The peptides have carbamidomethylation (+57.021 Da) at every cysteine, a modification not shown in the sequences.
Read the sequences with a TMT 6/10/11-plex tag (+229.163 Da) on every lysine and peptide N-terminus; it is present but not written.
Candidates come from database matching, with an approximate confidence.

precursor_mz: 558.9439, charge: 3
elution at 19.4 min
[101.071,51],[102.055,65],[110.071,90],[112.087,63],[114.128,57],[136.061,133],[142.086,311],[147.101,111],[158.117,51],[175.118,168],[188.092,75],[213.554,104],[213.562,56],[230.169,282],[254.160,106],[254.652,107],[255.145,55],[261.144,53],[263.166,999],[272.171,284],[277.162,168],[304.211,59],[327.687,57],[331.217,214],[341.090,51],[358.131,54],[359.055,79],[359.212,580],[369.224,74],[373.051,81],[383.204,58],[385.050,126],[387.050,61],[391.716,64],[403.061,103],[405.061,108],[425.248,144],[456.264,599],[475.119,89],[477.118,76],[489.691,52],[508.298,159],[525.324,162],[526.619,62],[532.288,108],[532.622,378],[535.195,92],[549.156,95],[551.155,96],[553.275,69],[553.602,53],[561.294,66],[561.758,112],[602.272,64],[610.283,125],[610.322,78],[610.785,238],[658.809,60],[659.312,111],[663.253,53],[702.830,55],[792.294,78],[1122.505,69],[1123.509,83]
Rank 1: EPPPY[+79.9663]QEPRPR (prob. 99%)
Calculated mass: 1673.8130 Da
Precursor mass error: -1.8 ppm
Explained intensity: 56%
Bond coverage: 8 of 10
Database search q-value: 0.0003
From protein: Epithelial discoidin domain-containing receptor 1 (DDR1, Q08345)
Protein's organism: Homo sapiens
Observed mass: 1673.810 Da
Peaks accounted for:
Q immonium 101.07
E immonium 102.06
R-NH3 immonium 112.09
y1 175.12
whole tag 230.17
y2-H2O 254.16
y4-NH3 2+ 254.65
y2-NH3 255.15
y4 2+ 263.17
y2 272.17
y5 2+ 327.69
a1 331.22
internal PY[+79.9663] 341.09
b1 359.21
y6-NH3 2+ 383.20
y6 2+ 391.72
b2 456.26
y4-NH3 508.30
y4 525.32
internal PPPY[+79.9663] 535.20
y8 2+ 561.76
y9 2+ 610.28
y10 2+ 658.81
internal PPPY[+79.9663]Q 663.25
internal PPPY[+79.9663]QE 792.29
y8 1122.51
y8 iso1 1123.51

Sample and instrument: This sample is of Homo sapiens origin. Experimental condition: strain: patient-derived xenograft line GBM12; material: glioblastoma xenograft tumour tissue; health: glioblastoma; method: TMT10plex labelling. Peptides were generated by digestion with trypsin. Fragmentation was carried out by HCD.